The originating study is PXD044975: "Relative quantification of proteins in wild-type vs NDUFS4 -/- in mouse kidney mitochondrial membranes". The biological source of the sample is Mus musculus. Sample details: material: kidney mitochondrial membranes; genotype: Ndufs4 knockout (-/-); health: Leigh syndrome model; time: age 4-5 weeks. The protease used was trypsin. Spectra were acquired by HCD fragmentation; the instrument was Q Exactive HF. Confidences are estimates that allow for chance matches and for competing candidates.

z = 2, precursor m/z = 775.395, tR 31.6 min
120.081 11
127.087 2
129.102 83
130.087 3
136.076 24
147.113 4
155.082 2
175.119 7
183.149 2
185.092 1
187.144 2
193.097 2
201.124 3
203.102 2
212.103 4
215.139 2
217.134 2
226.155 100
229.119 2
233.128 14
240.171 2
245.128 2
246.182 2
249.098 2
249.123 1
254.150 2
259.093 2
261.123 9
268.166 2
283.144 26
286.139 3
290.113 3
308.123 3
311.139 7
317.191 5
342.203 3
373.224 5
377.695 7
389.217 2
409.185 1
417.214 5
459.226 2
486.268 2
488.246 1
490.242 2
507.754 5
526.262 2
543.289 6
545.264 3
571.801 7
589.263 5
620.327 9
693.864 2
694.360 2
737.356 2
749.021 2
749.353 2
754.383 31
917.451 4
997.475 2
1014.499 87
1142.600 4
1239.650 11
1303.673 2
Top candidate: YFPKPYPNPEAAR
P(correct): 0.99
Modified residues: none
Theoretical neutral mass: 1548.7725 Da
Matched intensity: 72%
From protein: Cytochrome c1, heme protein, mitochondrial (Cyc1, Q9D0M3)
Organism: Mus musculus
Measured neutral mass: 1548.775 Da
Specificity: one end was not made by the enzyme
Residues the ladder does not order: P7-N8, P9-E10
Peak identities:
120.081 11 F immonium
127.087 2 unknown
129.102 83 unknown
130.087 3 unknown
136.076 24 Y immonium
147.113 4 unknown
155.082 2 unknown
175.119 7 y1
183.149 2 unknown
185.092 1 unknown
187.144 2 unknown
193.097 2 unknown
201.124 3 unknown
203.102 2 unknown
212.103 4 int. PN
215.139 2 unknown
217.134 2 int. FP-CO
226.155 100 int. PK
229.119 2 unknown
233.128 14 int. PY-CO
240.171 2 unknown
245.128 2 int. FP
246.182 2 unknown
249.098 2 unknown
249.123 1 unknown
254.150 2 unknown
259.093 2 unknown
261.123 9 int. PY
268.166 2 unknown
283.144 26 a2
286.139 3 unknown
290.113 3 unknown
308.123 3 unknown
311.139 7 b2
317.191 5 y3
342.203 3 unknown
373.224 5 int. FPK
377.695 7 y7++
389.217 2 int. KPY
409.185 1 unknown
417.214 5 unknown
459.226 2 y8++
486.268 2 int. PKPY
488.246 1 unknown
490.242 2 unknown
507.754 5 y9++
526.262 2 y5-NH3
543.289 6 y5
545.264 3 unknown
571.801 7 y10++
589.263 5 unknown
620.327 9 y11++
693.864 2 y12++
694.360 2 y12++ isotope
737.356 2 y7-NH3
749.021 2 unknown
749.353 2 unknown
754.383 31 y7
917.451 4 y8
997.475 2 y9-NH3
1014.499 87 y9
1142.600 4 y10
1239.650 11 y11
1303.673 2 unknown